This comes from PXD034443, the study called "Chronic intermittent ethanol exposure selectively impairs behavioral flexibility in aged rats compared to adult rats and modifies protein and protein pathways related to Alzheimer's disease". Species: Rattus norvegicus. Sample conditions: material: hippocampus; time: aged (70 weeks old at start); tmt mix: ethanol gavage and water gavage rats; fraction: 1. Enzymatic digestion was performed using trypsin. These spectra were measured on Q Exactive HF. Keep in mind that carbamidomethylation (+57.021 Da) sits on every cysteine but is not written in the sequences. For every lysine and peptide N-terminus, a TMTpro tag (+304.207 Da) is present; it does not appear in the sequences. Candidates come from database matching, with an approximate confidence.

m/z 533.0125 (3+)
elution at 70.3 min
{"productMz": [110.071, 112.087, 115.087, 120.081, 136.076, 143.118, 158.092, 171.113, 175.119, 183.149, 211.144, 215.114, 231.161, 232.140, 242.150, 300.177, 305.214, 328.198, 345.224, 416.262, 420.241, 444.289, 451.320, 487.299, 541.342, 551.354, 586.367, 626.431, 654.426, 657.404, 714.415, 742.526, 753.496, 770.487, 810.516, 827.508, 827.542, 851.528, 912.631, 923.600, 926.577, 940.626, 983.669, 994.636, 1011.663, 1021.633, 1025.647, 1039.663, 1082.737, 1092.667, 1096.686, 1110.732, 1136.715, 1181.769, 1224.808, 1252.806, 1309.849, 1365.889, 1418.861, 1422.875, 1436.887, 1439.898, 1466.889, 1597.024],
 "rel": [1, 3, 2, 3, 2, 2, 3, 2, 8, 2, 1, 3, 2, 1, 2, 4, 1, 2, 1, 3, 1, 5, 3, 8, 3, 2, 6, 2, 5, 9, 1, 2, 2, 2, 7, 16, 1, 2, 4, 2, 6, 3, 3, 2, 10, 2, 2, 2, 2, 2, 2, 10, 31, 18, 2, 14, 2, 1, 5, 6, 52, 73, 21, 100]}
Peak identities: y1 +R = 175.119 | y2 +G = 232.140 | y3 +L = 345.224 | y4 +A = 416.262 | y5 +A = 487.299 | y6 +V = 586.367 | y7 +A = 657.404 | y8 +L = 770.487 | y9 +G = 827.508 | y10 +V = 926.577 | y11 +L = 1039.663 | y12 +P = 1136.715 | b1²⁺ +R = 231.161 | b5 = 827.542 | b6 +L = 940.626 | b7 +A = 1011.663 | b8 +V = 1110.732 | b9 +A = 1181.769 | b10 +A = 1252.806 | b11 +L = 1365.889 | y1-NH3 = 158.092 | y2-NH3 = 215.114 | y3-NH3 = 328.198 | b2-NH3 = 541.342 | b3-NH3 = 654.426 | b4-NH3 = 753.496 | b5-NH3 = 810.516 | b6-NH3 = 923.600 | b7-NH3 = 994.636 | a6 = 912.631 | a7 = 983.669 | a8 = 1082.737 | a10 = 1224.808 | prec = 1597.024 | int GLA = 242.150 | int PLVGLA = 551.354 | Imm-R-NH3 = 112.087 | tag ion = 305.214
Best match: RPLVGLAVAALGR (99%)
Calculated mass: 1596.0160 Da
Cleavages seen: 12 of 12
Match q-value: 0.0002
Protein match: Guanylate kinase (Guk1, A6HEY0)
Location: 4-16
Taxon: Rattus norvegicus
Residues the ladder does not order: none